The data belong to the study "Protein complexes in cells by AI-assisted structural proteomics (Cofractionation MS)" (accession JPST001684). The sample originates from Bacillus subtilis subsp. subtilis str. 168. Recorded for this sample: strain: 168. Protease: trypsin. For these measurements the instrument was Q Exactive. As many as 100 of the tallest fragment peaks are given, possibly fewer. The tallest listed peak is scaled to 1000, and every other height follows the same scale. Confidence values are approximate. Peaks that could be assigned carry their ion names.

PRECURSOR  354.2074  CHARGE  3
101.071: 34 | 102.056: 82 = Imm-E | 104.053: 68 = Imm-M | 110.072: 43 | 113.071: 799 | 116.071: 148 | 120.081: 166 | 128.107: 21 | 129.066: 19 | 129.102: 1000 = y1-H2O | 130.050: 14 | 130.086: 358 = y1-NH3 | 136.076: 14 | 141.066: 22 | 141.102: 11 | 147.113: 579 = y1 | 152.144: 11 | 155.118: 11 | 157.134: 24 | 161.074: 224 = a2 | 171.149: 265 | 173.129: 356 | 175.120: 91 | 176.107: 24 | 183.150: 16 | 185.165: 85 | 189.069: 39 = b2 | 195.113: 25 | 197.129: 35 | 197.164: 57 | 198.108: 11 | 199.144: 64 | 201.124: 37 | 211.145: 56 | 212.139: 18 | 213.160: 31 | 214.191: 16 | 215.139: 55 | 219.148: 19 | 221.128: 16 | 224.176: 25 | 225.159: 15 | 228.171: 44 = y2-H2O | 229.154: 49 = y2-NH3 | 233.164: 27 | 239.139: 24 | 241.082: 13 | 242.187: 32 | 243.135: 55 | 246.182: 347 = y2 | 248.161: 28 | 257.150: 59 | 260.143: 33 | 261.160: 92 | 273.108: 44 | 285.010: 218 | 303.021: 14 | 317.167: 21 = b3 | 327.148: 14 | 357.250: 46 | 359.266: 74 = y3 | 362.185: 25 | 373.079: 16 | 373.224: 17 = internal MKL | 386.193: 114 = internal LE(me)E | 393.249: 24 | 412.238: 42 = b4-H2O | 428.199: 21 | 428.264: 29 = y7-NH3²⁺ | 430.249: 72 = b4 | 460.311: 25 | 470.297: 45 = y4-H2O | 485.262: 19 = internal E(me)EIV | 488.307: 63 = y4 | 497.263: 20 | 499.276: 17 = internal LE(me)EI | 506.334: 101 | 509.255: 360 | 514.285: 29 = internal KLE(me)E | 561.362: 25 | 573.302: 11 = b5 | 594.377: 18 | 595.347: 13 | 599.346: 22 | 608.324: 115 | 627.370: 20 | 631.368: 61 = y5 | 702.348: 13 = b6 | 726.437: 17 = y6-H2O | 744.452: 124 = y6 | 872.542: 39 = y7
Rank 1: GMKLE(me)EIVK, probability 90%
Modified residues: methylation on E5; Formula: C47H85N11O14S; Monoisotopic mass: 1059.5998 Da; Mass error: +0.5 ppm; Share of listed intensity explained: 46%; Backbone bonds with an ion: 7 of 8; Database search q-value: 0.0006; Species: Bacillus subtilis; Order not shown by the fragments: G1-M2